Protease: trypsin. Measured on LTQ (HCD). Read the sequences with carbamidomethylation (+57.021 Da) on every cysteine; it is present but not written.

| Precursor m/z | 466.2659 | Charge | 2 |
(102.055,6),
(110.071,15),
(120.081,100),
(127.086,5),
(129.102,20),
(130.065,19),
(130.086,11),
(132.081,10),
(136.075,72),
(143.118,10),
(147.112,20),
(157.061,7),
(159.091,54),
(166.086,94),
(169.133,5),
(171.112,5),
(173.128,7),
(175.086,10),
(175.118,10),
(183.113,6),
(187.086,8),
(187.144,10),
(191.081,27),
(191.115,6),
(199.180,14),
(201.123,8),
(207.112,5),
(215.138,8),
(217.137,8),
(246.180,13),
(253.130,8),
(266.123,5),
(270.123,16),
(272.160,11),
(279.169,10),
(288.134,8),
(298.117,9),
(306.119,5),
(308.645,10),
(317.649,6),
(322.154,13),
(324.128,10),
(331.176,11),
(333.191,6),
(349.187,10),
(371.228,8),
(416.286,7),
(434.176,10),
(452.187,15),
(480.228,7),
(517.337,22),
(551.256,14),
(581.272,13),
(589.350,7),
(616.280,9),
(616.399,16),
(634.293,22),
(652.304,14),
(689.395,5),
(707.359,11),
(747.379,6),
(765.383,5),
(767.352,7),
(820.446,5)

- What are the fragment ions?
  147.112 = y1; 246.180 = y2; 416.286 = y4; 517.337 = y5; 616.399 = y6; 129.102 = y1-H2O; 130.086 = y1-NH3; 298.117 = b2-H2O; 102.055 = a1; 288.134 = a2; 159.091 = Imm-W

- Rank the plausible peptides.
  EWVTAVVK
Certainty: confident

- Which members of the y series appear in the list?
  y1, y2, y4, y5 and y6.

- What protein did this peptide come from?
  NPL4-like protein 1 (At3g63000, Q9LYC2), residues 247 to 254; number of other genes with the same peptide: 5.

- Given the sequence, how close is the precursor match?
  Against the calculated m/z of 466.2660, the error is -0.2 ppm.

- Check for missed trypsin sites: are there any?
  Missed sites: 0.